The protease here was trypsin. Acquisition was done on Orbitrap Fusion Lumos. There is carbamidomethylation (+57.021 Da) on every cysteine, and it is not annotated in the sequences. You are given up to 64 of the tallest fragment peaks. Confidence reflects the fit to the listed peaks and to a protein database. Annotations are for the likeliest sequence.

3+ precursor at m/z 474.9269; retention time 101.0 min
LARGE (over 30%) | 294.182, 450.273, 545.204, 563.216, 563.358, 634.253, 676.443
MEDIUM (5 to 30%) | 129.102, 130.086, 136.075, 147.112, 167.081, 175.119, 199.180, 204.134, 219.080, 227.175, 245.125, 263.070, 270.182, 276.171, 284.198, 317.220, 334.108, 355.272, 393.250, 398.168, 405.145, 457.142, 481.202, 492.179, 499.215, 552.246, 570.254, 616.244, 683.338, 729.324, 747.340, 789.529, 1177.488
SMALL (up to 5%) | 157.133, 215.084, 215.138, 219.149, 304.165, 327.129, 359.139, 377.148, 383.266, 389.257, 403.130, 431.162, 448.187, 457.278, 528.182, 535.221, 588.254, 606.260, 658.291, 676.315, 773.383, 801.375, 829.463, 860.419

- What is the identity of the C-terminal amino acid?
  Residue: lysine (K).

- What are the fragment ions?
  y1 +K 147.112, y2 +F 294.182, y3 +V 393.250, y4 +G 450.273, y5 +L 563.358, y6 +L 676.443, y7 +I 789.529, b3 +ADM(+15.99) 334.108, b4 +A 405.145, b5 +S 492.179, b6 +A 563.216, b7 +A 634.253, b8 +I 747.340, b9 +L 860.419, y1-H2O 129.102, y1-NH3 130.086, y2-H2O 276.171, b6-CH4SO 499.215, b6-H2O 545.204, b7-CH4SO 570.254, b7-H2O 616.244, b8-CH4SO 683.338, b8-H2O 729.324, a4 377.148, a6 535.221, a7 606.260, int. IL-CO 199.180, int. M(+15.99)A 219.080, int. IL 227.175, int. DM(+15.99) 263.070, int. LGV 270.182, int. LLG 284.198, int. GVF 304.165, int. LLGV 383.266

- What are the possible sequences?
  1) ADM(+15.99)ASAAILLGVFK [99%]

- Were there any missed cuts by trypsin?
  None present.

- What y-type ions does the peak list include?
  y1, y2, y3, y4, y5, y6 and y7.